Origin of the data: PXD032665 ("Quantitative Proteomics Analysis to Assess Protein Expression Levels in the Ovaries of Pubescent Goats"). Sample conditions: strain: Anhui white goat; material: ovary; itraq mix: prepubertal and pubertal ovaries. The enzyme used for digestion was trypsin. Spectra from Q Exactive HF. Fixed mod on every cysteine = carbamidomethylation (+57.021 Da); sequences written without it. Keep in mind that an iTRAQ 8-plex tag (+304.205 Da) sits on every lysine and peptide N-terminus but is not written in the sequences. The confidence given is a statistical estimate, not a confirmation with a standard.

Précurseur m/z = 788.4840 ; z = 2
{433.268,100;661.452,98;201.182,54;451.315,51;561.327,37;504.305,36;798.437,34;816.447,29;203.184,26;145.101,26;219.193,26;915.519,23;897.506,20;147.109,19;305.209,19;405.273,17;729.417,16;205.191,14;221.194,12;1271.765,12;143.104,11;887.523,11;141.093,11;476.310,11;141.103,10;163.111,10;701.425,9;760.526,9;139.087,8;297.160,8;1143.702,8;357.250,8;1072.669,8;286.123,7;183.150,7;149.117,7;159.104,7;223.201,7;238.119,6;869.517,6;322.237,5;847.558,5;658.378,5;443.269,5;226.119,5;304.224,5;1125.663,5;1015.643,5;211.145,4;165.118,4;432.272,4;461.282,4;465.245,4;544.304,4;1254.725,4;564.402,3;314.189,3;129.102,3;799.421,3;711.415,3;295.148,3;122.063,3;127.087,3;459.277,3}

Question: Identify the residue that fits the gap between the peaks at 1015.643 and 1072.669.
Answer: Taking the difference yields 57.026, in agreement with glycine (G), residue mass 57.021.

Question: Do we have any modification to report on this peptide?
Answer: Nope.

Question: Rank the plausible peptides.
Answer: QAGPASVPLK (99%)

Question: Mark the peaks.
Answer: 451.32 [y1], 564.40 [y2], 661.45 [y3], 760.53 [y4], 847.56 [y5], 1015.64 [y7], 1072.67 [y8], 1143.70 [y9], 433.27 [b1], 504.31 [b2], 561.33 [b3], 658.38 [b4], 729.42 [b5], 816.45 [b6], 915.52 [b7], 1125.66 [b9], 544.30 [b3-NH3], 711.42 [b5-H2O], 798.44 [b6-H2O], 799.42 [b6-NH3], 897.51 [b7-H2O], 405.27 [a1], 476.31 [a2], 701.43 [a5], 887.52 [a7], 183.15 [PL-CO internal], 211.15 [PL internal], 226.12 [AGP internal], 305.21 [intact tag]

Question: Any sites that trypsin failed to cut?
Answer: None were missed.

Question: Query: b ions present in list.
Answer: b1, b2, b3, b4, b5, b6, b7 and b9.

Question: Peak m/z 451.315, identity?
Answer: m/z 451.315 corresponds to y1, i.e. the last residue (K), charge 1+.

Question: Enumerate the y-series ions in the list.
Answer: y1, y2, y3, y4, y5, y7, y8 and y9.